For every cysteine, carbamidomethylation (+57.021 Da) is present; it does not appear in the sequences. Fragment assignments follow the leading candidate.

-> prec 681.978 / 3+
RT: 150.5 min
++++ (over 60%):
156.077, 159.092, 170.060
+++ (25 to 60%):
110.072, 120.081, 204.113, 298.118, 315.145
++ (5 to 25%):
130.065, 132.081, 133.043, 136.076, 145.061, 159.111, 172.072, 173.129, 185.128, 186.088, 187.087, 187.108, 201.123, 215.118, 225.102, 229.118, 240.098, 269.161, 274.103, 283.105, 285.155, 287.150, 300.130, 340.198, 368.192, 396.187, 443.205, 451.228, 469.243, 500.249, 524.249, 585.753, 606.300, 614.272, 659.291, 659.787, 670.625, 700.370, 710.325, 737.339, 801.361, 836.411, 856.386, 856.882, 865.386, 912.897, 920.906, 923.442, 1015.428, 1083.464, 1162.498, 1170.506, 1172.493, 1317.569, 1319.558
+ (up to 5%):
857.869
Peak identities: y1 +H (156.08); y2 +L (269.16); y3 +A (340.20); y4 +E (469.24); y5 +H (606.30); y6 +M (737.34); y7 +V (836.41); y8 +S (923.44); y9 +C (1083.46); y10 +S (1170.51); y10(2+) (585.75); y11 +F (1317.57); y11(2+) (659.29); y14(2+) +GNI (801.36); y15(2+) +Q (865.39); b2 +WQ (315.15); b3 +Q (443.21); b5 +GN (614.27); y4-18 (451.23); y15-18(2+) (856.39); y15-17(2+) (856.88); y16-17(2+) (920.91); b2-17 (298.12); b6-17 (710.33); a2 (287.15); internal-SV-28 (159.11); internal-GN (172.07); internal-AL (185.13); internal-QG (186.09); internal-SV (187.11); internal-GNI (285.16); internal-QGN (300.13); H immonium (110.07); F immonium (120.08); C(cam) immonium (133.04); W immonium (159.09); y11(2+) isotope (659.79)
Best candidate: WQQGNIFSCSVMHEALH
Assignment confidence: 99%
Mods: only the fixed ones | Formula: C89H130N26O26S2 | Calculated mass: 2042.9091 Da | Intensity explained: 65% | Protein match: Immunoglobulin heavy constant gamma 3 (IGHG3, P01860) | Position in protein: 347-363 | Protein's organism: Homo sapiens | Observed mass: 2042.912 Da | Order taken from the database: W1-Q2, G4-N5

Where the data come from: The origin of the sample is Homo sapiens. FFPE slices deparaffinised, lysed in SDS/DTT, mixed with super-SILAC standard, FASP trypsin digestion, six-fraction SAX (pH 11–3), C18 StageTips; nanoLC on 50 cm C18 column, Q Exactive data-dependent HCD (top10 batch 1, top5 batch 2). Recorded for this sample: material: formalin-fixed paraffin-embedded tumor tissue; clinical group: diffuse large B-cell lymphoma; mixed: patient tumor and super-SILAC cell line standard; extract: tryptic peptides, strong anion exchange fractionation. Precursors were fragmented using HCD.